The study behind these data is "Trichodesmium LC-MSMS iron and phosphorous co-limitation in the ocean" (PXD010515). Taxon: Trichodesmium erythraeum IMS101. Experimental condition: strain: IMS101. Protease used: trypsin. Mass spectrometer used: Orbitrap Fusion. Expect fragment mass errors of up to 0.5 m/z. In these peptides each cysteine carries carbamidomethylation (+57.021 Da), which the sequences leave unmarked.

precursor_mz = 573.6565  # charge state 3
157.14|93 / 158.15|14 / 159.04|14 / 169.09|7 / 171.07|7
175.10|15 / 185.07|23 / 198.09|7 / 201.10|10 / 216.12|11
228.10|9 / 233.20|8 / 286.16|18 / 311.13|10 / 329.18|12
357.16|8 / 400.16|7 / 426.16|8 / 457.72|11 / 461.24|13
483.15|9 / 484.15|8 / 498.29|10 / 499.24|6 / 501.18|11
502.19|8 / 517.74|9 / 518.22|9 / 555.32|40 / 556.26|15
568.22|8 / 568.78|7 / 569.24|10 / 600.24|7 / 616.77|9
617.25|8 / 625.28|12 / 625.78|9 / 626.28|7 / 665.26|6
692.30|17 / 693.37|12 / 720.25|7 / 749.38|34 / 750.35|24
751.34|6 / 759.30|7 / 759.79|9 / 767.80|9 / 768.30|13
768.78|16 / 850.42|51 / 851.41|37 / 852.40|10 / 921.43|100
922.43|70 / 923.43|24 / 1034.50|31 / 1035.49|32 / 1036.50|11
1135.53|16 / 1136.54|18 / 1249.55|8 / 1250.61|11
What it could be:
#1 ALGDINTIATGHGPLLR: 0.99
Formula: C75H127N23O23 | Calculated monoisotopic mass: 1717.9475 Da | Mass error: +0.1 ppm | Explained intensity: 54% | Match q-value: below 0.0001 | Organism: Trichodesmium erythraeum | Neutral mass: 1717.948 Da | Order not fixed by the main ion series: A1-L2, G3-D4
Interpreted peaks:
175.10,y1 +R
201.10,y3++ +LL
498.29,y4 +P
555.32,y5 +G
692.30,y6 +H
749.38,y7 +G
850.42,y8 +T
921.43,y9 +A
461.24,y9++
1034.50,y10 +I
517.74,y10++
1135.53,y11 +T
568.22,y11++
1249.55,y12 +N
625.28,y12++
768.30,y15++ +GDI
185.07,b2 +AL
357.16,b4 +GD
400.16,b8++
157.14,a2 or y1-H2O
922.43,y9 isotope